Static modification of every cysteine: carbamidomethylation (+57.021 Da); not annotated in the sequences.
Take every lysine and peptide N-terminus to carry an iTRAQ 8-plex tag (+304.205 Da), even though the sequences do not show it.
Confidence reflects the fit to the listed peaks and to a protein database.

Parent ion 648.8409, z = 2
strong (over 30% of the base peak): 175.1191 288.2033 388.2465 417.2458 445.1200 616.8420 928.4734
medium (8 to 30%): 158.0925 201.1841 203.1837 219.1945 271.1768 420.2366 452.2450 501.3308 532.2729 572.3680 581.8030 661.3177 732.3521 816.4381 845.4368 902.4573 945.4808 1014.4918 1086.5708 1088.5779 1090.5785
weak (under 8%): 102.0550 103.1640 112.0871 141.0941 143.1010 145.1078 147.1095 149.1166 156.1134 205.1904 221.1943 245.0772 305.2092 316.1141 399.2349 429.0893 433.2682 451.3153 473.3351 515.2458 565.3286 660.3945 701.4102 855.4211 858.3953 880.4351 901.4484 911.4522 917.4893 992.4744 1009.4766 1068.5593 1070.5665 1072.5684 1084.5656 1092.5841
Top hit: M[Oxidation]LAEDELR - very strong, 99%
PTMs: oxidation on M1 | Formula: C47[13C]7H93N14[15N]O19S | Error: -2.0 ppm | Matched intensity: 51% | Bond coverage: 7 of 7 | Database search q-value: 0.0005 | Observed mass: 1295.667 Da | Residues the ladder does not order: none
Peak identities:
m/z 175.1191: y1
m/z 288.2033: y2
m/z 417.2458: y3
m/z 532.2729: y4
m/z 661.3177: y5
m/z 732.3521: y6
m/z 845.4368: y7
m/z 452.2450: b1
m/z 565.3286: b2
m/z 880.4351: b5
m/z 1009.4766: b6
m/z 158.0925: y1-NH3
m/z 271.1768: y2-NH3
m/z 399.2349: y3-H2O
m/z 515.2458: y4-NH3
m/z 501.3308: b2-CH4SO
m/z 572.3680: b3-CH4SO
m/z 701.4102: b4-CH4SO
m/z 816.4381: b5-CH4SO
m/z 945.4808: b6-CH4SO
m/z 616.8420: parent-CH4SO 2+
m/z 316.1141: internal AED
m/z 102.0550: imm(E)
m/z 112.0871: imm(R-NH3)
m/z 305.2092: intact tag

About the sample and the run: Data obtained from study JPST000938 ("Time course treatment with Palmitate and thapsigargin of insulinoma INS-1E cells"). The sample material stems from Rattus rattus. Experimental condition: material: INS-1E insulinoma cells; strain: INS-1E. Protease: trypsin. MS/MS on LTQ Orbitrap Velos, fragmentation by HCD.